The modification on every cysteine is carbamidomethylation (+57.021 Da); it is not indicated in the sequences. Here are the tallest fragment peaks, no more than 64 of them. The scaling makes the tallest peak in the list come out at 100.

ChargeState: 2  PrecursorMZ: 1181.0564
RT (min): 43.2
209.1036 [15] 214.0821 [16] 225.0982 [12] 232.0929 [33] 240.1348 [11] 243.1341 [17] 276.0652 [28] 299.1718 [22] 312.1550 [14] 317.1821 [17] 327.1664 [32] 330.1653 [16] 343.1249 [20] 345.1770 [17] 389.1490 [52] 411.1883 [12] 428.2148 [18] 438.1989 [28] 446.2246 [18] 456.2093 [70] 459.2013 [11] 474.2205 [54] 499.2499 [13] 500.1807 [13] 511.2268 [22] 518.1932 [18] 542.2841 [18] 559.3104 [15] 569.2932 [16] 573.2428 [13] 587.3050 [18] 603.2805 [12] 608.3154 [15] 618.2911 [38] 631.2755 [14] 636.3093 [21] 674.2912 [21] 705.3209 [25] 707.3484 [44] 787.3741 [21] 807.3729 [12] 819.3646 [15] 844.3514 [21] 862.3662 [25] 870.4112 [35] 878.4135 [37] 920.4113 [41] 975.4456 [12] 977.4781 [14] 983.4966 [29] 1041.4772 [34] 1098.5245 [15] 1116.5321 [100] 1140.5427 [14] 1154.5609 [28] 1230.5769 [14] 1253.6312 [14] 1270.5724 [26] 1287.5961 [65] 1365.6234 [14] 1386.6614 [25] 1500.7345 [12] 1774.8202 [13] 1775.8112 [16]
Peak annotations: 618.29 y5+, 705.32 y6+ +S, 819.36 y7+ +N, 920.41 y8+ +T, 1116.53 y10+ +PV, 1230.58 y11+ +N, 1287.60 y12+ +G, 1386.66 y13+ +V, 1774.82 y16+ +CDL, 232.09 b3+ +SGS, 345.18 b4+ +I, 474.22 b5+ +E, 587.31 b6+ +I, 862.37 b8+ +CD, 975.45 b9+ +L, 1098.52 y10-H2O+, 1270.57 y12-NH3+, 214.08 b3-H2O+, 327.17 b4-H2O+, 456.21 b5-H2O+, 569.29 b6-H2O+, 844.35 b8-H2O+, 317.18 a4+, 446.22 a5+, 559.31 a6+, 209.10 internal-HA, 225.10 internal-SH, 243.13 internal-IE, 276.07 internal-CD, 312.16 internal-SIE-H2O, 330.17 internal-SIE, 389.15 internal-ICD, 459.20 internal-SHAY, 499.25 internal-PVTNS, 518.19 internal-EICD, 636.31 internal-PVTNSH, 1775.81 y16+ isotope
Peptide call: SGSIEICDLVGNPVTNSHAYLD (prob. 99%)
PTMs: only the fixed ones
Precursor error: +1.2 ppm
Matched intensity: 64%
Bonds covered: 13 of 21
Taxon: Flavobacterium johnsoniae
Measured neutral mass: 2360.098 Da
Peptide ends: one end was not made by the enzyme

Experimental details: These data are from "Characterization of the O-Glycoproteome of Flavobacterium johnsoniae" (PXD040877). The biological source of the sample is Flavobacterium johnsoniae UW101. Experimental condition: strain: UW101; extract: SDS-PAGE gel bands, trypsin digest. The peptides result from digestion with trypsin. Run on Orbitrap Fusion Lumos.